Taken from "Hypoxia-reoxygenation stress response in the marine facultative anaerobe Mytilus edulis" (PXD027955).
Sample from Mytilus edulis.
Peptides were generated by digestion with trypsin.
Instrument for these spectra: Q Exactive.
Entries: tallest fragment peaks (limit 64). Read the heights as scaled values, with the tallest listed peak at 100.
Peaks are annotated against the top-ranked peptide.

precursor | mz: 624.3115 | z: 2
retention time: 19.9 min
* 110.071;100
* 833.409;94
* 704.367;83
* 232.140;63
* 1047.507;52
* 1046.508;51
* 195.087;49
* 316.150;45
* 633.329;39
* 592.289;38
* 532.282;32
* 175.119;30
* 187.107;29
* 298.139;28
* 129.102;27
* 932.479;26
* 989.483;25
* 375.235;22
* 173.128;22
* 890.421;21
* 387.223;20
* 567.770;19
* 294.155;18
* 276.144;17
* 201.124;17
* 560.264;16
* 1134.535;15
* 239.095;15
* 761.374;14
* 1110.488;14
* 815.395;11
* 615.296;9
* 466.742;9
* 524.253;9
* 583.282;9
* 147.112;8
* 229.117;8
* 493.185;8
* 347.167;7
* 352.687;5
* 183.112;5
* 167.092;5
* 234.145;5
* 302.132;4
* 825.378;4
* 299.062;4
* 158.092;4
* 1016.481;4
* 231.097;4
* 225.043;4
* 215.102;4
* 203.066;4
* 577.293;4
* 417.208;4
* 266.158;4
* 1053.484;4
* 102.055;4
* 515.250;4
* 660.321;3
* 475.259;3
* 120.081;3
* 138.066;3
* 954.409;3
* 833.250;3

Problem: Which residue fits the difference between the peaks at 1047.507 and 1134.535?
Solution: A difference of 87.028 is observed; it matches serine (S), residue mass 87.032.

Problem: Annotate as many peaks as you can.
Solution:
- y1, 175.12
- y2, 232.14
- y3, 347.17
- y4, 475.26
- y5, 532.28
- y6, 633.33
- y7, 704.37
- y7^2, 352.69
- y8, 833.41
- y8^2, 417.21
- y9, 932.48
- y9^2, 466.74
- y10, 1047.51
- y10^2, 524.25
- y11, 1134.54
- y11^2, 567.77
- b2, 201.12
- b3, 316.15
- b6, 615.30
- b10, 1016.48
- y1-17, 158.09
- y8-18, 815.40
- b2-18, 183.11
- b3-18, 298.14
- a2, 173.13
- internal DV-28, 187.11
- internal SD, 203.07
- internal DV, 215.10
- internal VE, 229.12
- internal SDV, 302.13
- E immonium, 102.06

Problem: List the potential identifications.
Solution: LSDVEATGKDGR [almost certain]

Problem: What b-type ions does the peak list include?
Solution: b2, b3, b6 and b10.